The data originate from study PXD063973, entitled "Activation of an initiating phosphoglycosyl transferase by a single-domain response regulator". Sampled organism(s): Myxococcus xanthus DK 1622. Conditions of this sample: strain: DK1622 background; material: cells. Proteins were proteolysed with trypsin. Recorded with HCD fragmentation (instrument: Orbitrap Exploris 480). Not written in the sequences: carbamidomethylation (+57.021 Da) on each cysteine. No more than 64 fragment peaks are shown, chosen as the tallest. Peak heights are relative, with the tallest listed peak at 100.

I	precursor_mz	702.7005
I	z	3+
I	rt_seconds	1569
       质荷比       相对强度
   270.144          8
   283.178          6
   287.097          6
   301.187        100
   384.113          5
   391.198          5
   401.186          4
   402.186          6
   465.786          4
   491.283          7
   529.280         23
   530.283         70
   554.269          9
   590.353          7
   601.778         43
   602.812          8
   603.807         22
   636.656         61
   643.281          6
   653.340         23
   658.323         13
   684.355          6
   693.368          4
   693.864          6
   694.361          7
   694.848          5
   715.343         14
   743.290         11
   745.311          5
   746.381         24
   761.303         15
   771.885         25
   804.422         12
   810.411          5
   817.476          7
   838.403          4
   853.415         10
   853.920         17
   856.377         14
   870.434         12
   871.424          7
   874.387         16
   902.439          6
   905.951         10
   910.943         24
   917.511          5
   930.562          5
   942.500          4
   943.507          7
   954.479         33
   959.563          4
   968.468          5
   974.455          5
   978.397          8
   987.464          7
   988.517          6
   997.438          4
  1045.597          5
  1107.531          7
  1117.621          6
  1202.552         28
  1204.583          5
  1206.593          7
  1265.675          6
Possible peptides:
1. VVPAGCSGLGYDLNLVKESK, 90%
Modified residues: only the fixed ones
Chemical formula: C92H152N24O30S
Monoisotopic mass: 2105.0827 Da
Matched intensity: 18%
Backbone bonds with an ion: 9 of 19
Protein match: HesB/YadR/YfhF family protein (MXAN_2589, Q1D965)
Protein positions: 31-50
Order taken from the database: G5-L9, G10-Y11, N14-L15, K17-K20
Matched peaks: 465.786 = y8 2+, 491.283 = y4, 590.353 = y5, 636.656 = y18 3+, 817.476 = y7, 870.434 = y16 2+, 905.951 = y17 2+, 930.562 = y8, 954.479 = y18 2+, 1045.597 = y9, 1265.675 = y11
Looks chimeric with: GGGDDYLNLPMTKDEYYR, 3+, precursor 702.98. Ions: 287.097 = b4, 745.311 = y5, 974.455 = y7, 1202.552 = y9